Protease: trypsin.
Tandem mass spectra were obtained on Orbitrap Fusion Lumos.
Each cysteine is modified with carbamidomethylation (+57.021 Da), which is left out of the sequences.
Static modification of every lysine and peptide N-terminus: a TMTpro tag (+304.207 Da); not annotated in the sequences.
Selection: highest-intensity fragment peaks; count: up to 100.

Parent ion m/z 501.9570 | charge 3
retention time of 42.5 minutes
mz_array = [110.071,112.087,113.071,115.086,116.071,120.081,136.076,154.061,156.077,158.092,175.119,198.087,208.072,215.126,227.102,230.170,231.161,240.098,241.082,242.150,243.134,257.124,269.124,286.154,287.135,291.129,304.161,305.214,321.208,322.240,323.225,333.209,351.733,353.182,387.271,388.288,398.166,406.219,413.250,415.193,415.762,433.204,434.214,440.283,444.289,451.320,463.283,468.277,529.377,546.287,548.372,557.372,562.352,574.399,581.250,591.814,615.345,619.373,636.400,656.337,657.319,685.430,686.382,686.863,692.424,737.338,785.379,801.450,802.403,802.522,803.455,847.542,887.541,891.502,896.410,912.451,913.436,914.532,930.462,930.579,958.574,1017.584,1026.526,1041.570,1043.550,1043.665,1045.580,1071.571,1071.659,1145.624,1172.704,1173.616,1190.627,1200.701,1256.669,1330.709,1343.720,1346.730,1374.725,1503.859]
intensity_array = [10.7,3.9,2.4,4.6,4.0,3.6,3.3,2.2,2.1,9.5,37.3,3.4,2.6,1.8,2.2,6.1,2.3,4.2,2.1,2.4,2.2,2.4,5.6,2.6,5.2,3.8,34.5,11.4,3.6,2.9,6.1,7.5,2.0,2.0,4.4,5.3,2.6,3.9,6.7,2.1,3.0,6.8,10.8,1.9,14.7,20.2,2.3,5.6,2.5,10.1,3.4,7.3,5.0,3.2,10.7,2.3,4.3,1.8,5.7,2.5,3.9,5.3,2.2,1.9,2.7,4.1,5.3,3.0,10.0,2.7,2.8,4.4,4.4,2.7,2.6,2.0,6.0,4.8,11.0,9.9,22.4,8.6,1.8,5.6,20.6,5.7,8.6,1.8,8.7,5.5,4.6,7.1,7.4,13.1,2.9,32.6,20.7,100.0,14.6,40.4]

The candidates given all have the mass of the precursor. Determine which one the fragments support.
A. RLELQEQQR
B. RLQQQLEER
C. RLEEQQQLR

B, that is, RLQQQLEER. Match counts for b and y ions: 5 for A, 14 for B and 5 for C.

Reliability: firm, 99%
Peak assignments:
y1 175.12
y2 304.16
y3 433.20
y4 546.29
y6 802.40
y7 930.46
y8 1043.55
b1(2+) 231.16
b2 574.40
b3(2+) 351.73
b4(2+) 415.76
b5 958.57
b6 1071.66
b7 1200.70
y1-NH3 158.09
y2-H2O 286.15
y2-NH3 287.14
y3-H2O 415.19
y5-H2O 656.34
y5-NH3 657.32
y6-NH3 785.38
y7-H2O 912.45
y7-NH3 913.44
y8-NH3 1026.53
b2-NH3 557.37
b3-NH3 685.43
a5 930.58
a6 1043.67
a7 1172.70
precursor 1503.86
immonium R-NH3 112.09
tag ion 305.21